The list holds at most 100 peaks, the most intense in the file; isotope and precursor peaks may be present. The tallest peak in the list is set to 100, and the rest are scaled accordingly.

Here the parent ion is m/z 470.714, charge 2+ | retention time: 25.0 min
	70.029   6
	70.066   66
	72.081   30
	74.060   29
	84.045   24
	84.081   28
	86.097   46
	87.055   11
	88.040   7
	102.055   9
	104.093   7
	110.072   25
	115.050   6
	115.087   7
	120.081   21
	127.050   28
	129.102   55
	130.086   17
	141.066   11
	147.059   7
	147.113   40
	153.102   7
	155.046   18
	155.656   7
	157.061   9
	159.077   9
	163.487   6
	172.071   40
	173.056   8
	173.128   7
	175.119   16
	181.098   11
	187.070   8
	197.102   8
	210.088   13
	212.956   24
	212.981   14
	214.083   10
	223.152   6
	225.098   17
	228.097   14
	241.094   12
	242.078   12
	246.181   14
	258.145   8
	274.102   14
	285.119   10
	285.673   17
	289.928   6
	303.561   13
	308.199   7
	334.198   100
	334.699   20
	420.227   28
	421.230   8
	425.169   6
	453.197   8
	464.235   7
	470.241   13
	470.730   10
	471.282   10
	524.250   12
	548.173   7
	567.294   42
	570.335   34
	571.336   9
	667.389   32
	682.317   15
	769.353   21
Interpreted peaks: y1+ 147.113 | y2+ 246.181 | y3+ 420.227 | y4+ 567.294 | y5+ 682.317 | y6+ 769.353 | b2+ 172.071 | y1-H2O+ 129.102 | y1-NH3+ 130.086 | b2-NH3+ 155.046 | b3-H2O+ 241.094 | b3-NH3+ 242.078 | Imm-V 72.081 | Imm-K-NH3 84.081 | Imm-N 87.055 | Imm-D 88.040 | Imm-F 120.081 | y3+ isotope 421.230
ID: GNSDFC(+71.04)VK
P(correct): 0.99
Other contenders: none in contention
Chemical formula: C39H61N11O14S | Matched intensity: 34% | Bond coverage: 6 of 7 | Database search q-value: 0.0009 | Precursor neutral mass: 939.413 Da

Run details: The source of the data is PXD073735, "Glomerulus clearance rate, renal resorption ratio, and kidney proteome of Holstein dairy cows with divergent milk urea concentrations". The sample material stems from Bos taurus. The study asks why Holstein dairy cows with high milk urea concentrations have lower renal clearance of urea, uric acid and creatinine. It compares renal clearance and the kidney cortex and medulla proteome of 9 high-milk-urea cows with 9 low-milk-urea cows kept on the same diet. The sample: strain: German Holstein; material: kidney cortex and medulla; medium: total mixed ration, 15% crude protein. Enzymatic digestion was performed using trypsin. Run on Q Exactive HF.